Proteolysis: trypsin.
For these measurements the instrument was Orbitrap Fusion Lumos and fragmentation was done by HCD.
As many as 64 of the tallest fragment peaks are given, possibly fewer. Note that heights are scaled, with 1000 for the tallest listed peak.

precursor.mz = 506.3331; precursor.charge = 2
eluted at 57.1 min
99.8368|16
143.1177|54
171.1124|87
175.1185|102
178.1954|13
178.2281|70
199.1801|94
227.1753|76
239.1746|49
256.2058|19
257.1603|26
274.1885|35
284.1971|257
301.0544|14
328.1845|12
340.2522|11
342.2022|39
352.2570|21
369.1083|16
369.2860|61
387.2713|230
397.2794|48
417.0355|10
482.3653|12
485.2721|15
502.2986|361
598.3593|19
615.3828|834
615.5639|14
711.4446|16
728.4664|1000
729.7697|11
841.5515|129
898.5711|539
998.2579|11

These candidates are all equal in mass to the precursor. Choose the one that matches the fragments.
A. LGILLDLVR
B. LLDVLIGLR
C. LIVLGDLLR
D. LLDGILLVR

A
The b and y ions that match come to 11 for A, 4 for B, 3 for C and 6 for D.

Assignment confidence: secure
Matched peaks:
a2: 143.1177
b2: 171.1124
y1: 175.1185
int IL-CO: 199.1801
int IL: 227.1753
y2-NH3: 257.1603
y2: 274.1885
b3: 284.1971
int DLV: 328.1845
int LLD: 342.2022
a4: 369.2860
y3: 387.2713
b4: 397.2794
y4-NH3: 485.2721
y4: 502.2986
y5-NH3: 598.3593
y5: 615.3828
y6-NH3: 711.4446
y6: 728.4664
y7: 841.5515
y8: 898.5711